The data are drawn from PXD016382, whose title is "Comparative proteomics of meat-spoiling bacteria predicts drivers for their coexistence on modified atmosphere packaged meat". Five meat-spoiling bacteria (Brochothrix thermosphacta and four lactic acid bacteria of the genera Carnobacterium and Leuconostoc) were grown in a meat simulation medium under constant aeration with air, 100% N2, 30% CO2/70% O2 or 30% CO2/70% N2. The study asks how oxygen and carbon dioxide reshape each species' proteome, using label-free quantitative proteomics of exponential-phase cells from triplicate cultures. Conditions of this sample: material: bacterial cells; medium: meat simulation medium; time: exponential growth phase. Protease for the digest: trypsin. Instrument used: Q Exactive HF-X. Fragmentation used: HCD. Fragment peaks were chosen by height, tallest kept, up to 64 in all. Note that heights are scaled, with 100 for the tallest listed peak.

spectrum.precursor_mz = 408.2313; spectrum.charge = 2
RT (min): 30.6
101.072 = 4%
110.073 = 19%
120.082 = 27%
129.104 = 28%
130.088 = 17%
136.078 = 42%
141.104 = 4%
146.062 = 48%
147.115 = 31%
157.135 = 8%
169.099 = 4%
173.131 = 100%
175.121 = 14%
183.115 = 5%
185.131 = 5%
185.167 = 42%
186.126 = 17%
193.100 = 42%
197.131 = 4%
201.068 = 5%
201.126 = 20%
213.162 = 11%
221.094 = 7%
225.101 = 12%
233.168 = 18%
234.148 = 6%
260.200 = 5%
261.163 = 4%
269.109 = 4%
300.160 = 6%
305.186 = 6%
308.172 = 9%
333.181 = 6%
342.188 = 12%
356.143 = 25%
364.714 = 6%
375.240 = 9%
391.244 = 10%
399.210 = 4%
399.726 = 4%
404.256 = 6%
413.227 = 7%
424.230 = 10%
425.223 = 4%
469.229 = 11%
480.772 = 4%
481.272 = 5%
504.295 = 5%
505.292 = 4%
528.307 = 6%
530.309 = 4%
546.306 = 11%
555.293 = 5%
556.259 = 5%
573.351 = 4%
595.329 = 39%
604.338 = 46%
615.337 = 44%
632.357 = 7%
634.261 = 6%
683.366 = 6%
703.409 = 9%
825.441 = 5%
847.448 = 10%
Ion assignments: 147.115 (y1+ +K) | 260.200 (y2+ +L) | 391.244 (y3+ +M) | 528.307 (y4+ +H) | 615.337 (y5+ +S) | 308.172 (y5++) | 364.714 (y6++ +L) | 201.126 (b2+ +SL) | 425.223 (b4+ +SH) | 556.259 (b5+ +M) | 129.104 (y1-H2O+) | 130.088 (y1-NH3+) | 183.115 (b2-H2O+) | 173.131 (a2+) | 356.143 (internal-SHM) | 469.229 (internal-LSHM) | 110.073 (imm H)
Possible identities:
1. SLSHMLK, 98%
PTMs: none
Molecular formula: C35H62N10O10S
Calculated monoisotopic mass: 814.4371 Da
Share of listed intensity explained: 38%
Cleavages seen: 6 of 6
Observed mass: 814.448 Da
Stretches of unproven order: none
Likely co-fragmented peptide: LVAEVASK [z=2] - 213.162 (b2+) | 234.148 (y2+) | 305.186 (y3+) | 404.256 (y4+) | 604.338 (y6+) | 703.409 (y7+)